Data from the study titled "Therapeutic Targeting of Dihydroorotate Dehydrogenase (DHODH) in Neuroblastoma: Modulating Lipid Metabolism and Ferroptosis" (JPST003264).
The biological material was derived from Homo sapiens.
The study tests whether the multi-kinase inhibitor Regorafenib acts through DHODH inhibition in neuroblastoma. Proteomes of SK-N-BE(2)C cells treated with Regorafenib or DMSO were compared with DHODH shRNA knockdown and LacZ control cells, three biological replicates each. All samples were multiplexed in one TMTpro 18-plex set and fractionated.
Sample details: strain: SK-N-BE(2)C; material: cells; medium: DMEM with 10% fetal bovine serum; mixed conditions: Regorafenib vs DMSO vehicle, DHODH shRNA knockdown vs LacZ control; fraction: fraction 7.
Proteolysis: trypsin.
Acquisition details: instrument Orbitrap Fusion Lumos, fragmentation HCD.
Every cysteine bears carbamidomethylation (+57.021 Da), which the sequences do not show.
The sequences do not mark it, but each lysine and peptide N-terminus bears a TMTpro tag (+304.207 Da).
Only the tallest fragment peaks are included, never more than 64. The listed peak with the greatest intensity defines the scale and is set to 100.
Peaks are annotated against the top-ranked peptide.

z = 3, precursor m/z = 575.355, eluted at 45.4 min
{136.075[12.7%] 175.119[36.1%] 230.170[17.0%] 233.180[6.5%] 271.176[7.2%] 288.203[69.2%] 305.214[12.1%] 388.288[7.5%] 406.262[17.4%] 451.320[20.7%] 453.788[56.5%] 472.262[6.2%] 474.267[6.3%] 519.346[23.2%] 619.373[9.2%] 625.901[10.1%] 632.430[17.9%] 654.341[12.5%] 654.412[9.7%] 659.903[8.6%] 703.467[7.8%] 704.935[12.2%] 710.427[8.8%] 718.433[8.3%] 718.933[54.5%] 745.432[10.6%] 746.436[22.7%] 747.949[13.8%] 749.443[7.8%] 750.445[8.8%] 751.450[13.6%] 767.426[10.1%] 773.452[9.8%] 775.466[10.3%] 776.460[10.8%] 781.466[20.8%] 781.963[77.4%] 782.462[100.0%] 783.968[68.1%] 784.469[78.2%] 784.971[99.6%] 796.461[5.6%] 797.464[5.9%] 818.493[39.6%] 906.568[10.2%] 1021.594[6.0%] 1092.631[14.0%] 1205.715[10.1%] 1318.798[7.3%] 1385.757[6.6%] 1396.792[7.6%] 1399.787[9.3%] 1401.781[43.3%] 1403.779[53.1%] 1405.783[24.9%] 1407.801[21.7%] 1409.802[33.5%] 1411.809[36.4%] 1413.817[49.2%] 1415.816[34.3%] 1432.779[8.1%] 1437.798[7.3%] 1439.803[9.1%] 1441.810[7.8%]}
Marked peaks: y1 at 175.119 | y2-NH3 at 271.176 | y2 at 288.203 | intact tag at 305.214 | b1 at 406.262 | y5^2+ at 453.788 | y4 at 474.267 | b2 at 519.346 | ADK internal at 619.373 | b6^2+ at 625.901 | b3 at 632.430 | b7^2+ at 654.412 | y9^2+ at 659.903 | b4 at 703.467 | b8^2+ at 718.933 | b5 at 818.493 | y5 at 906.568 | y6 at 1021.594 | y7 at 1092.631 | y8 at 1205.715 | y9 at 1318.798
Suggested sequence: TLLADKGEIR
ID confidence: almost certain
PTMs: only the fixed ones
Monoisotopic mass: 1723.0489 Da
Bond coverage: 9 of 9
Measured neutral mass: 1723.043 Da
Residues whose order the peaks leave open: none